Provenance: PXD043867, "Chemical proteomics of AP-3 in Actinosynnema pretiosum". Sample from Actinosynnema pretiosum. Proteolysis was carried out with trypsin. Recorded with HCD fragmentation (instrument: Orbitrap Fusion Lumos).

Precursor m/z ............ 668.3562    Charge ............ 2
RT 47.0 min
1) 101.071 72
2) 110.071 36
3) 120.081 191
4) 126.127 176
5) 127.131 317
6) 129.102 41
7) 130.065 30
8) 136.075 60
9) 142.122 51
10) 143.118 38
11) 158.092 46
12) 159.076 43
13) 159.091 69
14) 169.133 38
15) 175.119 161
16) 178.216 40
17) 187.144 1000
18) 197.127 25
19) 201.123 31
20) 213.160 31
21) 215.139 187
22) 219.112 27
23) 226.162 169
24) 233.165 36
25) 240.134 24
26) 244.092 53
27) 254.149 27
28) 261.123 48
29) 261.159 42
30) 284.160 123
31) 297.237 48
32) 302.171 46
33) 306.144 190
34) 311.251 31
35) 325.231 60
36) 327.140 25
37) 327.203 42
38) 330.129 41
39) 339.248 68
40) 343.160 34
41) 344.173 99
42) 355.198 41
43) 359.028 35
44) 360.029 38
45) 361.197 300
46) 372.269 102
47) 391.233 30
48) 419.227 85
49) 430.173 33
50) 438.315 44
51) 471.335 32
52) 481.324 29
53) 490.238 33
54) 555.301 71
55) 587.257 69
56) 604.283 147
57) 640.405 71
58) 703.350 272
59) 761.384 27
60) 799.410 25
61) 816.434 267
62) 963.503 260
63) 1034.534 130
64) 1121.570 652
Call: TISAFLVNEWR
Estimated confidence: 0.99
Modifications: none | Formula: C62H94N16O17 | Calculated monoisotopic mass: 1334.6983 Da | Precursor error: -0.3 ppm | Matched intensity: 71% | Bonds covered: 9 of 10 | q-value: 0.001 | Observed mass: 1334.698 Da | Order not shown by the fragments: T1-I2
Assigned peaks: 120.081 (imm F), 158.092 (y1-17), 159.076 (SA internal), 159.091 (imm W), 175.119 (y1), 187.144 (a2), 197.127 (b2-18), 201.123 (IS internal), 213.160 (LV internal), 215.139 (b2), 219.112 (AF internal), 233.165 (FL-28 internal), 244.092 (NE internal), 261.159 (FL internal), 284.160 (b3-18), 302.171 (b3), 306.144 (SAF internal), 327.203 (LVN internal), 343.160 (VNE internal), 344.173 (y2-17), 355.198 (b4-18), 361.197 (y2), 419.227 (ISAF internal), 430.173 (NEW internal), 490.238 (y3), 587.257 (y4-17), 604.283 (y4), 703.350 (y5), 799.410 (y6-17), 816.434 (y6), 963.503 (y7), 1034.534 (y8), 1121.570 (y9)